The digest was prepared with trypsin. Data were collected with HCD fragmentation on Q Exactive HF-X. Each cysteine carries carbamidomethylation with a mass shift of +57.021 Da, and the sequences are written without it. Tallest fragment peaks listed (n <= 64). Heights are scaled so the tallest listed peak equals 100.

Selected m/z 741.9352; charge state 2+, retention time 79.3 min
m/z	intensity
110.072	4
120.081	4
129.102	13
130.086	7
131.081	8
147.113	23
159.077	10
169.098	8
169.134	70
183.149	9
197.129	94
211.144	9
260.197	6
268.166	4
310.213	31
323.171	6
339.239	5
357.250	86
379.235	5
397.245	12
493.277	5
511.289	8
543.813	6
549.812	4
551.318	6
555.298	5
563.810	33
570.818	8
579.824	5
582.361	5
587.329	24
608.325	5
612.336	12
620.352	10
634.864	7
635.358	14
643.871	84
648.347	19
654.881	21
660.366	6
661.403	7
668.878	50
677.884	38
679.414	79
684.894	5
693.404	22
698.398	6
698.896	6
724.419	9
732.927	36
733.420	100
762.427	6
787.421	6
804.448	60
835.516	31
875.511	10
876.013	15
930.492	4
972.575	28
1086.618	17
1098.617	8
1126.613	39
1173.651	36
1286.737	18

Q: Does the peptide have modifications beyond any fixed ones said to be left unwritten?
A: Modifications to report: none.

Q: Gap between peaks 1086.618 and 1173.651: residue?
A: The gap amounts to 87.033; the matching residue is serine (S) at residue mass 87.032.

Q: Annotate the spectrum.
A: 147.113: y1 +K, 260.197: y2 +L, 357.250: y3 +P, 582.361: y5 +PQ, 679.414: y6 +P, 835.516: y7 +R, 972.575: y8 +H, 1086.618: y9 +N, 543.813: y9++, 1173.651: y10 +S, 587.329: y10++, 1286.737: y11 +L, 643.871: y11++, 693.404: y12++ +V, 197.129: b2 +PV, 310.213: b3 +L, 397.245: b4 +S, 511.289: b5 +N, 648.347: b6 +H, 804.448: b7 +R, 1126.613: b10 +PPQ, 563.810: b10++, 612.336: b11++ +P, 668.878: b12++ +L, 129.102: y1-H2O, 130.086: y1-NH3, 339.239: y3-H2O, 634.864: y11-H2O++, 635.358: y11-NH3++, 684.894: y12-NH3++, 379.235: b4-H2O, 493.277: b5-H2O, 787.421: b7-NH3, 555.298: b10-NH3++, 660.366: b12-NH3++, 169.134: a2, 620.352: a6, 1098.617: a10, 732.927: precursor-H2O++, 733.420: precursor-NH3++, 183.149: int. PL-CO, 211.144: int. PL, 323.171: int. PPQ, 110.072: immonium H

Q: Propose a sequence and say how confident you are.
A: PVLSNHRPPQPLK, probability 0.99

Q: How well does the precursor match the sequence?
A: Against the calculated m/z of 741.9306, the error is +6.2 ppm.

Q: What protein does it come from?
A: Carbonic anhydrase 1 (Ca1, P13634), residues 241 to 253.